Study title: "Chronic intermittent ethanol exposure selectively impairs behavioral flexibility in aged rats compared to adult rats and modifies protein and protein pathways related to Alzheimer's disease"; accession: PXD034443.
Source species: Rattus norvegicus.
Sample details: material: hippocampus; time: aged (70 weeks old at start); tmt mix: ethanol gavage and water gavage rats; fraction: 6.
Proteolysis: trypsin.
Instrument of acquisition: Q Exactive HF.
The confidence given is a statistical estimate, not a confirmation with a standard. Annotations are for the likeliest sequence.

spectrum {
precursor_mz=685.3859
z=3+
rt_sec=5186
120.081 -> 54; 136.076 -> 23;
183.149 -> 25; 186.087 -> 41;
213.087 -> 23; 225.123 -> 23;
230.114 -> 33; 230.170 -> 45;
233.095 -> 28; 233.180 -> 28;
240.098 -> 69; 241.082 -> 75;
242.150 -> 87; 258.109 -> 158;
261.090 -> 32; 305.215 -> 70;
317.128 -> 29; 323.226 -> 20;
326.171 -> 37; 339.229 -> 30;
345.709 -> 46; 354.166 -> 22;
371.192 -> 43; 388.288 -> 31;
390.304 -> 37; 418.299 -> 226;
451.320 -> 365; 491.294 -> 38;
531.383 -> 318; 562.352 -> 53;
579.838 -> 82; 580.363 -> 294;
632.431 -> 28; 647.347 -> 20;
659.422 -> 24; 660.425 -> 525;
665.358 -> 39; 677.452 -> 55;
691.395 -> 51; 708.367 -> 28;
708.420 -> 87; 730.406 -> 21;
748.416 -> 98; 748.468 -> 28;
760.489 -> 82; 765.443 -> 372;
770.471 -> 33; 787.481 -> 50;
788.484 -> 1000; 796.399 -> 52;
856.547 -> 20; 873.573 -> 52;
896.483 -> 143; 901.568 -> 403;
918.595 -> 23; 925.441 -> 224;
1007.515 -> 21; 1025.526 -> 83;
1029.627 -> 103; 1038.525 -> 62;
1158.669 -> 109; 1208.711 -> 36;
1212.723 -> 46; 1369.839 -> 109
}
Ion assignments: 186.087 (internal GQ); 230.114 (internal EQ-CO); 233.095 (internal EM-CO); 240.098 (internal EQ-H2O); 242.150 (internal QL); 258.109 (internal EQ); 261.090 (internal EM); 305.215 (tag ion); 317.128 (internal MGQ); 345.709 (y3-H2O++); 371.192 (internal LEQ); 390.304 (a1); 418.299 (b1); 451.320 (y1); 531.383 (b2); 562.352 (y2-H2O); 580.363 (y2); 632.431 (a3); 660.425 (b3); 691.395 (y3-NH3); 708.420 (y3); 748.416 (y4-NH3); 760.489 (a4); 765.443 (y4); 770.471 (b4-H2O); 788.484 (b4); 873.573 (a5); 896.483 (y5); 901.568 (b5); 1007.515 (y6-H2O); 1025.526 (y6); 1029.627 (b6); 1158.669 (b7)
Hits:
1) [TMTpro]-LLEQLQEMGQEK[TMTpro] 0.99
PTMs: a TMTpro tag on the N-terminus and a TMTpro tag on K12
Theoretical neutral mass: 2053.1375 Da
Intensity explained: 79%
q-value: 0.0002
Precursor neutral mass: 2053.136 Da